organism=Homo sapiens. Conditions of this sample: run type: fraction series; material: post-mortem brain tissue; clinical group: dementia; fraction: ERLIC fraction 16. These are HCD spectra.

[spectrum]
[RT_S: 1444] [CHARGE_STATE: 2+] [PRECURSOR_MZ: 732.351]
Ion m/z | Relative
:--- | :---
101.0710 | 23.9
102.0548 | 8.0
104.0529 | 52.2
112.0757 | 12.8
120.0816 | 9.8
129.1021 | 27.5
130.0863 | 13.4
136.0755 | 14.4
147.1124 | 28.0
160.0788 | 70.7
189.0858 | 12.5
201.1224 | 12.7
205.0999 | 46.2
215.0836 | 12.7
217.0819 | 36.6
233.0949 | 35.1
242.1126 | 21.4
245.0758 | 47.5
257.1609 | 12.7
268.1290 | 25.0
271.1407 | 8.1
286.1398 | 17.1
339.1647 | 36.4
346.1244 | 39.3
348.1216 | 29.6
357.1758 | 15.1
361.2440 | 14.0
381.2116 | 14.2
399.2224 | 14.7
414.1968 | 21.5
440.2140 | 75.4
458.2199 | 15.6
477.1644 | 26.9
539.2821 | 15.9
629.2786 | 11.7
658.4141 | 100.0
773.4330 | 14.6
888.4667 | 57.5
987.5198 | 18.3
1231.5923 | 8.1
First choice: MTDEVN(deam)DPSLTIK
Reliability: 0.99
Alternatives: none close
Elemental formula: C61H102N14O25S; Monoisotopic mass: 1462.6861 Da; Matched intensity: 59%; Source protein: Cytochrome c oxidase subunit 2 (MT-CO2, P00403); Protein positions: 86-98; Species: Homo sapiens; Stretches of unproven order: M1-T2, P8-L10, T11-I12
Ion assignments: 102.0548 immonium E; 104.0529 immonium M; 129.1021 y1-H2O; 130.0863 y1-NH3; 147.1124 y1; 189.0858 internal-TD-CO; 201.1224 internal-SL; 205.0999 a2; 215.0836 b2-H2O; 217.0819 internal-TD; 233.0949 b2; 245.0758 internal-DE; 346.1244 internal-TDE; 348.1216 b3; 361.2440 y3; 399.2224 internal-PSLT; 477.1644 b4; 658.4141 y6; 773.4330 y7; 888.4667 y8; 1231.5923 y11